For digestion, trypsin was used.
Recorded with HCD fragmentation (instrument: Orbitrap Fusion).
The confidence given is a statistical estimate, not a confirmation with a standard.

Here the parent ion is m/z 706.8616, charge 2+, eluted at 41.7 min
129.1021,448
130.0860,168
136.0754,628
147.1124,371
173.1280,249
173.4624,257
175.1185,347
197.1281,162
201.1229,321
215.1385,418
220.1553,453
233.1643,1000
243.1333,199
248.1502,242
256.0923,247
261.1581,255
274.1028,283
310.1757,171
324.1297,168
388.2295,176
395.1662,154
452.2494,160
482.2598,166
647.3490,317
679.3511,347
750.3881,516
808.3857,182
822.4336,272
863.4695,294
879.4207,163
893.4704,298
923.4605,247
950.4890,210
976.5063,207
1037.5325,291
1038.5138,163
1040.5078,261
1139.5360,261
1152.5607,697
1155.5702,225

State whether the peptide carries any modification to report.
No modification to report.

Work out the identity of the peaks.
ion	m/z
y1 +R	175.1185
y4 +GVG	388.2295
y6 +YQ	679.3511
y7 +A	750.3881
y8 +L	863.4695
y10 +SS	1037.5325
y11 +D	1152.5607
b2 +FI	261.1581
b8-H2O	879.4207
a2	233.1643
internal SL-CO	173.1280
internal SL	201.1229
immonium Y	136.0754

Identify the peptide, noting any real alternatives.
FIDSSLAYQGVGR, probability 99%

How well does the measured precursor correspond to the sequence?
The calculated value is m/z 706.8621, and the resulting error is -0.7 ppm.

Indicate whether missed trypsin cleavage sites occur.
No site was missed.

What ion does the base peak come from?
Peak m/z 233.1643 -> a2: the first 2 residues (FI), charge 1+, minus CO.

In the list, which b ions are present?
b2.